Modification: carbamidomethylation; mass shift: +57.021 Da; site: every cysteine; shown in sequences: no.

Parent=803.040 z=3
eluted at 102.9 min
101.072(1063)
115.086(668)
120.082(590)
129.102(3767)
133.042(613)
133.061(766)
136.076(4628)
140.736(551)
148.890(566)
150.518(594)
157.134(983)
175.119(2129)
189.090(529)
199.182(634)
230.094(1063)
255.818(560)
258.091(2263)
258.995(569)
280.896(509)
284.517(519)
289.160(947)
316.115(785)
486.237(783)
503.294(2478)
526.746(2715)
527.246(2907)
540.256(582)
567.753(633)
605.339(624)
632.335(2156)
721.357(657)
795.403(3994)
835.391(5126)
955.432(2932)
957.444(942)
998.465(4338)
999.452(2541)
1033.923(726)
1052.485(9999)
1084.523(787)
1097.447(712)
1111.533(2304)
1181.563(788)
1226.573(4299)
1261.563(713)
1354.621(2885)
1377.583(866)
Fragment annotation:
1052.485 → y8
835.391 → b7
136.076 → imm(Y)
998.465 → b8
1226.573 → b10
795.403 → y6
955.432 → y7
527.246 → y8++ 13C
1354.621 → b11
526.746 → y8++
503.294 → y4
1111.533 → b9
258.091 → PC internal
632.335 → y5
175.119 → y1
101.072 → imm(Q)
230.094 → PC-CO internal
157.134 → a2
289.160 → y2
605.339 → b5
133.042 → imm(C(cam))
Likeliest peptide: ALYRTDDYLDQPCYETINR selected as M+1, probability 0.90
Chemical formula: C104H156N28O36S
Share of listed intensity explained: 73%
Measured neutral mass: 2406.098 Da (M+1 peak)
Stretches of unproven order: A1-T5, T16-I17

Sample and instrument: Sample: Homo sapiens. Fragmentation method: HCD.